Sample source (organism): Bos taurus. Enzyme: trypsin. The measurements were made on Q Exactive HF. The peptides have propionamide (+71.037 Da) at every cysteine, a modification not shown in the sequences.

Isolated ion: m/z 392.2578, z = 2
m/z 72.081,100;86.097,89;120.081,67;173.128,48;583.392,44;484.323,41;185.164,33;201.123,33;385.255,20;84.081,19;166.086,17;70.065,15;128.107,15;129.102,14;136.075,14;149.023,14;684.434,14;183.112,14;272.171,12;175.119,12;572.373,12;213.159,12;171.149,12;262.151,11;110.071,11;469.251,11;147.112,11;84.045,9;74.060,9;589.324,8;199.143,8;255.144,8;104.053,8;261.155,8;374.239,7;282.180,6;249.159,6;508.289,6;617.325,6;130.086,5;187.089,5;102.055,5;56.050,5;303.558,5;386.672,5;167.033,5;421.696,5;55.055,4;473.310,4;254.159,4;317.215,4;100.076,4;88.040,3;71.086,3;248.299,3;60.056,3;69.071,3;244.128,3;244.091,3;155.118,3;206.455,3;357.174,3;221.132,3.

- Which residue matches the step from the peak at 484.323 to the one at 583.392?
  The residue mass of valine (V) is 99.068, which matches the gap of 99.069.

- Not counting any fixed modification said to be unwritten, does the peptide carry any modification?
  The answer is no.

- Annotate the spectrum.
  175.119 [y1 +R]; 272.171 [y2 +P]; 385.255 [y3 +L]; 484.323 [y4 +V]; 583.392 [y5 +V]; 684.434 [y6 +T]; 201.123 [b2 +VT]; 254.159 [y2-H2O]; 255.144 [y2-NH3]; 183.112 [b2-H2O]; 282.180 [b3-H2O]; 173.128 [a2]; 171.149 [int(VV-CO)]; 185.164 [int(VL-CO)]; 199.143 [int(VV)]; 213.159 [int(VL)]; 70.065 [P immonium]; 72.081 [V immonium]; 74.060 [T immonium]; 86.097 [L/I immonium]

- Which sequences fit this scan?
  VTVVLPR [0.99]

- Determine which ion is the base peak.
  It is V immonium at m/z 72.081: the immonium ion of valine.